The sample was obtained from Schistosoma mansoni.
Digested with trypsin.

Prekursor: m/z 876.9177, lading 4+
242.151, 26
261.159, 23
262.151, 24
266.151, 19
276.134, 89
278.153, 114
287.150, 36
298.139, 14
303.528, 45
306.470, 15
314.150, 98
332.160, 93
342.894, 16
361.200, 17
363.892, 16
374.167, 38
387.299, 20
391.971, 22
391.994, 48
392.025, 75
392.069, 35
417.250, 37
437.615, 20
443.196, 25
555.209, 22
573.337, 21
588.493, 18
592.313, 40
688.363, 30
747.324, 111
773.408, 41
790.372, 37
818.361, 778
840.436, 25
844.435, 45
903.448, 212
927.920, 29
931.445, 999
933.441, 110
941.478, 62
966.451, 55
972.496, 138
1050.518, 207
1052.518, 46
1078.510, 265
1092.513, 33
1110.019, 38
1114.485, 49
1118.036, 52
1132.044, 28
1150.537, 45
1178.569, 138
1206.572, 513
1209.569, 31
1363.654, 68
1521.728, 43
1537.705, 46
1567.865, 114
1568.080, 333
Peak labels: 278.153: y(2)+ +MK; 592.313: y(5)+ +NSI; 840.436: y(7)+ +TF; 941.478: y(8)+ +T; 1363.654: y(12)+; 1521.728: y(14)+ +SA; 361.200: b(2)+ +(+57.02)-FR; 747.324: b(5)+ +C(+57.02)PE; 374.167: b(5)++; 818.361: b(6)+ +A; 931.445: b(7)+ +L; 1078.510: b(8)+ +F; 1206.572: b(9)+ +Q; 1537.705: b(12)+ +PSF; 927.920: b(15)++ +LGM(+15.99); 1052.518: y(9)-H2O+; 1092.513: y(20)-H2O++; 1209.569: b(21)-NH3++; 790.372: a(6)+; 903.448: a(7)+; 1050.518: a(8)+; 1178.569: a(9)+; 261.159: internal-LF; 276.134: internal-FQ; 298.139: internal-PEA; 314.150: internal-PSF-H2O; 332.160: internal-PSF
Rank 1: (+57.02)-FRC(+57.02)PEALFQPSFLGM(+15.99)ESAGVHETTFNSIMK [0.40]
Neutral mass: 3503.642 Da